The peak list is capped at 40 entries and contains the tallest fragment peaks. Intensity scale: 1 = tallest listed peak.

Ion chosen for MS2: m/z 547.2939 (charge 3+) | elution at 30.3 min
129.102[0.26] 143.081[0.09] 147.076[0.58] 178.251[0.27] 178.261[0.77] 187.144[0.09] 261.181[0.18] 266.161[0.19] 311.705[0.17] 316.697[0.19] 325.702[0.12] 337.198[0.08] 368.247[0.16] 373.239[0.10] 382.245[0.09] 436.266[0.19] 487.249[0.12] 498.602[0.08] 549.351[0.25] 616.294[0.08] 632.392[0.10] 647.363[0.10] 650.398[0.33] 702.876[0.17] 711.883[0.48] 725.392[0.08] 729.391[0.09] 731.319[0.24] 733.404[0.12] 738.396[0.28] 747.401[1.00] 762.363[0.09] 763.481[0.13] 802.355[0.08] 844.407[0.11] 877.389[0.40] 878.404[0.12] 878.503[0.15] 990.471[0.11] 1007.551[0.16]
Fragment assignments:
ion	m/z
y2 +AG	147.076
y8	762.363
y9 +D	877.389
y10 +I	990.471
b2 +HK	266.161
b3 +A	337.198
b4 +V	436.266
b5 +L	549.351
b6 +T	650.398
b6(2+)	325.702
b7 +I	763.481
b7(2+)	382.245
b8 +D	878.503
b9 +E	1007.551
b12(2+) +KGT	647.363
b13(2+) +E	711.883
b14(2+) +A	747.401
y7-NH3	616.294
b6-H2O	632.392
b6-H2O(2+)	316.697
b7-H2O(2+)	373.239
b13-H2O(2+)	702.876
b14-H2O(2+)	738.396
int AA	143.081
Matches:
#1 HKAVLTIDEKGTEAAG - 0.99
Modified residues: none; Monoisotopic mass: 1638.8577 Da; Mass error: +1.3 ppm; Matched intensity: 65%; Bonds covered: 11 of 15; Protein: Alpha-1-antitrypsin (SERPINA1, P01009); Order not fixed by the main ion series: H1-K2, K10-T12, A15-G16

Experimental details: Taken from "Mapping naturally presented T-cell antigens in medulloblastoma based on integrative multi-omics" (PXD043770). Sample: Homo sapiens. Immunopeptidomics atlas of medulloblastoma: HLA class I and class II peptides were immunoprecipitated from tumors of patients and sequenced by LC-MS/MS to find tumor-associated antigens, compared against a benign immunopeptidome database and integrated with transcriptomic and epigenetic data. Each tumor gives HLA class I and, for some, class II eluates, often with repeated injections. Conditions of this sample: material: brain tumor tissue; clinical group: medulloblastoma; extract: HLA class II immunoprecipitation (Tü39 and L243). Keep in mind that nobody digested this sample with a protease before measuring it. Spectra from Orbitrap Fusion Lumos, fragmentation method HCD.